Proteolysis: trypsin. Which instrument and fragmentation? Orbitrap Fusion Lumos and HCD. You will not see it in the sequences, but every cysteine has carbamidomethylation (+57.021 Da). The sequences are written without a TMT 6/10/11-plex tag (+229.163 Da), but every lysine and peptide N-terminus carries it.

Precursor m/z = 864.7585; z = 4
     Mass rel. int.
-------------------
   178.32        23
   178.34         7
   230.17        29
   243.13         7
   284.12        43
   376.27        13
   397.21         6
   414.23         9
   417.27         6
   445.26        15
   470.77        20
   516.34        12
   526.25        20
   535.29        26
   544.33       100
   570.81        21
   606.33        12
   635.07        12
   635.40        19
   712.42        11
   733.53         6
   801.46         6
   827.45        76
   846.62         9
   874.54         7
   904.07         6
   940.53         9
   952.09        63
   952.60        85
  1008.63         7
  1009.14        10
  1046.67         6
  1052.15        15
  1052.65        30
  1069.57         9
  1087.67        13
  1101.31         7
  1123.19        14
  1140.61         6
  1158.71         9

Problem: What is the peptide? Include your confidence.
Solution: GGTVPADLEAAAASLPSSKEVAELKK (confidence 99%)

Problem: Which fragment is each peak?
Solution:
230.17: whole tag
243.13: internal LE
284.12: internal PAD
376.27: y1
397.21: internal PADL
417.27: a3
445.26: b3
516.34: a4
526.25: internal PADLE
544.33: b4
635.07: y11+++
635.40: y11+++ isotope
712.42: b6
733.53: y2
827.45: b7
846.62: y3
940.53: b8
952.09: y11++
952.60: y11++ isotope
1008.63: y12++
1009.14: y12++ isotope
1052.15: y13++
1052.65: y13++ isotope
1069.57: b9
1087.67: y14++
1123.19: y15++
1140.61: b10
1158.71: y16++

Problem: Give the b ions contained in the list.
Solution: b3, b4, b6, b7, b8, b9 and b10.